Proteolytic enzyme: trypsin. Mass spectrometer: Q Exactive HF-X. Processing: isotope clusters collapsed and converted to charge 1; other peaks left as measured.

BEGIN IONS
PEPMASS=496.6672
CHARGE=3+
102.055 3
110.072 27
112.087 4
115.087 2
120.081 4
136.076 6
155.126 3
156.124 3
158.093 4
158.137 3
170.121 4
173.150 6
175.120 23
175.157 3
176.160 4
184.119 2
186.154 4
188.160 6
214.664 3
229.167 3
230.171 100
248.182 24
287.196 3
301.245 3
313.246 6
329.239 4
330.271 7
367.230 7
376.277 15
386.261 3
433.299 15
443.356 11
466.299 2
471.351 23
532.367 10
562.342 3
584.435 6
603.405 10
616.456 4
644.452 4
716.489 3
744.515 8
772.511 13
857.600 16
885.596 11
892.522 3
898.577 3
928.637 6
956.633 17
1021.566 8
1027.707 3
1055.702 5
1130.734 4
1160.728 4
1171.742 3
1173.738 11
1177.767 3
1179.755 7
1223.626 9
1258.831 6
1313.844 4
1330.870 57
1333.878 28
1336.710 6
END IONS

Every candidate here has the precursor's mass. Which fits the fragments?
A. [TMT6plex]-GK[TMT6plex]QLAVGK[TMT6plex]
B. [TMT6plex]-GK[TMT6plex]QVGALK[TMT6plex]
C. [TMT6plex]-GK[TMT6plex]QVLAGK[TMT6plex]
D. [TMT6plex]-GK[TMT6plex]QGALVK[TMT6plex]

A fits best. Number of matched b and y ions: 11 for A, 5 for B, 7 for C and 5 for D.

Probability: 0.99
Fragment ions:
whole tag: 230.171
b(1): 287.196
y(1): 376.277
y(2): 433.299
y(3): 532.367
y(4): 603.405
a(2): 616.456
b(2): 644.452
y(5): 716.489
a(3): 744.515
b(3): 772.511
a(4): 857.600
b(4): 885.596
a(5): 928.637
b(5): 956.633
a(6): 1027.707
b(6): 1055.702